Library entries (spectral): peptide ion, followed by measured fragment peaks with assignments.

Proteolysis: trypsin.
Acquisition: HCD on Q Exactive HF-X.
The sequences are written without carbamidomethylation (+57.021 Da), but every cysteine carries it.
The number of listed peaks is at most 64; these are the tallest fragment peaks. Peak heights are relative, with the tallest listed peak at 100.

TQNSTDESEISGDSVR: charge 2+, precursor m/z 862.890
> 119.0834 34
> 136.0782 3
> 166.1812 3
> 175.1218 12 [y1]
> 186.0906 3
> 195.0789 21
> 202.0857 9 [int(NS)]
> 202.1214 6 [a2]
> 212.1058 7 [b2-H2O]
> 213.0908 5 [b2-NH3]
> 230.1168 100 [b2]
> 243.1123 3 [int(QN)]
> 274.1924 3 [y2]
> 285.1241 3
> 300.9475 7
> 309.1243 3
> 326.1504 3 [b3-H2O]
> 327.1328 6 [b3-NH3]
> 344.1609 20 [b3]
> 358.1408 4
> 361.2242 24 [y3]
> 386.1748 3
> 396.1587 3
> 413.1807 6 [b4-H2O]
> 414.1719 4 [b4-NH3]
> 418.1638 4 [int(NSTD)]
> 431.1942 11 [b4]
> 476.2534 5 [y4]
> 496.2241 4
> 497.2125 3
> 514.2306 6 [b5-H2O]
> 533.2766 23 [y5]
> 612.2399 3
> 620.3077 61 [y6]
> 630.2490 3 [b6-NH3]
> 647.2739 5 [b6]
> 693.3184 3
> 730.8321 3
> 733.3947 28 [y7]
> 748.0216 5
> 748.3463 8 [y14^2]
> 748.6895 5
> 759.2971 4 [b7-NH3]
> 787.4017 3
> 803.3682 4 [y15-H2O^2]
> 836.3788 4
> 844.8919 3
> 845.3941 7
> 845.8818 4
> 853.8933 4 [p-H2O^2]
> 854.3857 10 [p-NH3^2]
> 949.4708 41 [y9]
> 957.3604 3
> 992.3929 3 [b9]
> 1060.5037 5 [y10-H2O]
> 1078.5175 22 [y10]
> 1193.5432 33 [y11]
> 1276.5807 3 [y12-H2O]
> 1294.5931 25 [y12]
> 1345.6088 4
> 1381.6256 24 [y13]
> 1477.6752 4
> 1478.6533 7 [y14-NH3]
> 1495.6730 43 [y14]
P(correct): 0.90

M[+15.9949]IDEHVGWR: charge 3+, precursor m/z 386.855
> 101.0734 3
> 102.0568 4 [E immonium]
> 110.0731 15 [H immonium]
> 120.0826 7
> 123.0288 3
> 129.1040 12
> 130.0883 7
> 136.0776 14
> 139.0231 16
> 141.0187 9
> 141.1042 4
> 143.1200 14
> 145.0627 5
> 147.1149 12
> 155.0836 4
> 169.1356 5
> 171.1148 5
> 173.0584 8
> 173.0944 6
> 175.1213 16 [y1]
> 185.1673 5
> 201.0893 4
> 214.1217 3
> 221.1325 9
> 226.1219 4
> 233.1349 6 [a2]
> 235.1473 4
> 240.1374 13
> 246.1850 5
> 249.1027 3
> 254.1167 5
> 257.1654 3
> 258.1474 7
> 260.2013 3
> 267.1133 3
> 274.1913 4
> 275.6381 10
> 286.1432 11
> 289.6357 6
> 327.6805 8 [y5^2]
> 341.1707 3
> 351.0606 3
> 352.0534 6
> 361.2025 3 [y2]
> 365.5223 11 [p-CH4SO^3]
> 369.2123 8
> 383.1965 5 [y6-H2O^2]
> 418.2255 31 [y3]
> 449.7169 6 [y7^2]
> 454.7643 5
> 470.2565 4
> 477.2165 4
> 483.2753 3
> 487.3052 100
> 511.2539 5
> 517.2952 17 [y4]
> 528.2904 5
> 573.3693 5
> 578.2668 3 [b5-CH4SO]
> 600.3904 8
> 604.2874 5
> 640.3586 5
> 667.3805 4
> 737.4094 3
P(correct): 0.99

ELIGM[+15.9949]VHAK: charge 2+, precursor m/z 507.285
> 107.0508 3
> 110.0731 7 [H immonium]
> 119.0510 3
> 129.1041 24 [y1-H2O]
> 130.0885 7 [y1-NH3]
> 133.0448 3
> 136.0776 94
> 143.1200 24
> 147.1148 14 [y1]
> 157.0991 5
> 167.0838 3
> 171.1149 8
> 173.1309 2
> 175.1215 3
> 181.0997 100
> 185.0946 8
> 186.0917 2
> 197.1306 6
> 201.1252 3 [y2-NH3]
> 207.1155 14
> 215.1421 18 [a2]
> 218.0838 2
> 218.1530 3 [y2]
> 225.1267 3 [b2-H2O]
> 243.1371 8 [b2]
> 244.1690 7
> 262.1432 12
> 280.1698 4
> 296.1101 12
> 298.1796 4
> 300.9468 3
> 307.0787 11
> 324.1053 20
> 326.1018 3
> 344.6831 4
> 345.1849 6
> 355.2117 4 [y3]
> 373.1771 8
> 386.2182 5 [y7^2]
> 391.1886 10
> 399.2305 3
> 416.1949 2
> 425.2007 5
> 427.2252 9
> 454.2838 2 [y4]
> 498.2763 2 [p-H2O^2]
> 504.2724 6
> 542.2543 11
> 560.2659 3
> 582.3040 3
> 591.3069 7
> 592.3108 7
> 594.3414 7 [y6-CH4SO]
> 595.7947 2
> 596.2942 5
> 658.3431 18 [y6]
> 670.3512 4
> 671.3498 5
> 674.3389 4
> 688.3611 50
> 689.3636 81
> 707.4304 6 [y7-CH4SO]
> 771.4328 9 [y7]
> 849.3989 5
P(correct): 0.99

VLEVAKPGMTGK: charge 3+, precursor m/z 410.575
> 101.0727 3
> 102.0568 5 [E immonium]
> 120.0827 4
> 129.1042 95 [y1-H2O]
> 130.0885 6 [y1-NH3]
> 136.0775 4
> 143.1199 3 [int(VA-CO)]
> 147.1149 10 [y1]
> 155.0834 3 [int(PG)]
> 155.1203 2
> 169.1359 4
> 171.1155 3 [int(VA)]
> 175.1215 4
> 183.1155 16
> 185.1675 100 [a2]
> 186.1265 3 [y2-H2O]
> 197.1313 2
> 200.1422 31 [int(AK)]
> 201.1262 36 [int(EV-CO)]
> 204.1373 11 [y2]
> 211.1106 10 [int(EV-H2O)]
> 213.1627 30 [b2]
> 215.1420 17 [int(LE-CO)]
> 217.1396 3
> 229.1215 12 [int(EV)]
> 243.1374 25 [int(LE)]
> 254.1535 5
> 264.1384 3
> 266.1170 6
> 282.1486 6 [int(EVA-H2O)]
> 286.1251 3 [int(PGM)]
> 295.6560 5 [y6^2]
> 300.1585 3 [int(EVA)]
> 305.1862 11 [y3]
> 339.1703 5
> 342.2069 9 [b3]
> 359.7046 7 [y7^2]
> 365.1880 2
> 369.1617 3
> 382.1672 3
> 387.1750 4 [int(PGMT)]
> 392.1976 2
> 395.2234 6 [y8^2]
> 436.2297 2 [y4]
> 444.1936 3
> 444.7586 20 [y9^2]
> 462.2077 5
> 482.2548 4
> 493.2503 7 [y5]
> 500.2752 31 [y10-H2O^2]
> 504.2850 4
> 509.2818 25 [y10^2]
> 565.8240 12 [y11^2]
> 572.2948 10 [y6-H2O]
> 574.3400 4
> 575.3455 4
> 590.3047 99 [y6]
> 603.3514 2
> 605.3408 3
> 606.3445 3
> 718.4062 15 [y7]
> 771.4319 2 [y8-H2O]
> 789.4388 29 [y8]
> 888.5096 9 [y9]
P(correct): 0.99